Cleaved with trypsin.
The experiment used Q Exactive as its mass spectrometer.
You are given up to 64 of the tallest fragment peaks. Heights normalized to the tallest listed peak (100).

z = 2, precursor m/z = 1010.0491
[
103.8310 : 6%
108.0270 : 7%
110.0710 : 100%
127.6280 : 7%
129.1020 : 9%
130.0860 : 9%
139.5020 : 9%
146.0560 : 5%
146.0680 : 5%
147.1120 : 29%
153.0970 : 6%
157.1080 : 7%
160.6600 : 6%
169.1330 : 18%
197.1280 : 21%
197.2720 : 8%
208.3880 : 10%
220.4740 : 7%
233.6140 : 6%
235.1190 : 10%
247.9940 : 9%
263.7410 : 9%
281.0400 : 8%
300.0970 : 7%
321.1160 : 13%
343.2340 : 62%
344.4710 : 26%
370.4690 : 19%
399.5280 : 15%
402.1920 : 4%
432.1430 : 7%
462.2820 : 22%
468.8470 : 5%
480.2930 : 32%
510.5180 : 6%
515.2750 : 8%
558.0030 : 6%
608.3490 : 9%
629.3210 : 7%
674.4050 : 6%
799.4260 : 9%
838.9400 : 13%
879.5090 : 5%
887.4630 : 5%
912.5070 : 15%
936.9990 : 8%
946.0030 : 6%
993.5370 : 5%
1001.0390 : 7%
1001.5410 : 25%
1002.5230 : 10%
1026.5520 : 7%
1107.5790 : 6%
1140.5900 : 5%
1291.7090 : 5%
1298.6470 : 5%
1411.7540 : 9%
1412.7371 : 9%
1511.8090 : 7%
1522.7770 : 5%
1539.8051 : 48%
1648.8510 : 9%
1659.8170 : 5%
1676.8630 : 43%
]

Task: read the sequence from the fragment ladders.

Precursor record: m/z 1010.0491 | charge 2+ | neutral mass 2018.084 Da.

y series, C-terminal residue first, counted from water plus a proton (19.018):
y1 147.1120: +128.0942 = K
y3 343.2340: +196.1220 = a gap, perhaps P + V
y4 480.2930: +137.0590 = H
y5 608.3490: +128.0560 = Q
y(n) 879.5090: +271.1600 = a gap that this step does not resolve
y(n) 993.5370: +114.0280 = N
y(n) 1107.5790: +114.0420 = N
y(n) 1291.7090: +184.1300 = a gap, perhaps A + L/I
MH+ - last y ion: 727.38 = a gap that this step does not resolve

Beginning at a proton (1.007), read the b ions from the N-terminus:
b(n) 402.1920: +401.1847 = a gap that this step does not resolve
b(n) 515.2750: +113.0830 = L/I
b(n) 629.3210: +114.0460 = N
b(n) 799.4260: +170.1050 = a gap, perhaps A + V, or G + L/I
b(n) 912.5070: +113.0810 = L/I
b(n) 1026.5520: +114.0450 = N
b(n) 1140.5900: +114.0380 = N
b(n) 1298.6470: +158.0570 = a gap, perhaps A + S, or G + T
b(n) 1539.8051: +241.1581 = a gap, perhaps L/I + Q
b(n) 1676.8630: +137.0579 = H
MH+ - H2O - last b ion: 324.22 = a gap that this step does not resolve

The complement of y 1291.7090 lies 99.07 from b 629.3210: V
The complement of y 1291.7090 lies 71.04 from b 799.4260: A
The complement of y 608.3490 lies 113.10 from b 1298.6470: L/I

Combined: <gap 401.1847>LNVALNN<gap 158.0570>LQH<gap 196.1220>K. These steps give only the mass of each gap. Read L as L or I.

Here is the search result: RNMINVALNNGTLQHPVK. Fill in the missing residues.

RNM accounts for the 401.1847 gap (calc. 401.185).
GT accounts for the 158.0570 gap (calc. 158.069).
PV accounts for the 196.1220 gap (calc. 196.121).
Its calculated mass is 2018.084 Da, and the precursor gives 2018.084.

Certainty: 99%
Fragment annotation: 110.0710 -> imm H, 343.2340 -> y_3+, 1539.8051 -> b_14+, 1676.8630 -> b_15+, 480.2930 -> y_4+, 147.1120 -> y_1+, 1001.5410 -> prec-NH3++, 462.2820 -> y_4-H2O+, 197.1280 -> int PV, 169.1330 -> int PV-CO, 912.5070 -> b_8+, 838.9400 -> b_15++, 235.1190 -> int HP, 799.4260 -> b_7+, 129.1020 -> y_1-H2O+, 608.3490 -> y_5+, 1411.7540 -> b_13+, 130.0860 -> y_1-NH3+, 936.9990 -> b_17++, 515.2750 -> b_4+, 1001.0390 -> prec-H2O++, 629.3210 -> b_5+, 1511.8090 -> a_14+, 1026.5520 -> b_9+, 1107.5790 -> y_10+, 887.4630 -> b_16++, 1298.6470 -> b_12+, 993.5370 -> y_9+, 1659.8170 -> b_15-NH3+, 1522.7770 -> b_14-NH3+, 1291.7090 -> y_12+, 879.5090 -> y_8+, 1140.5900 -> b_10+, 402.1920 -> b_3+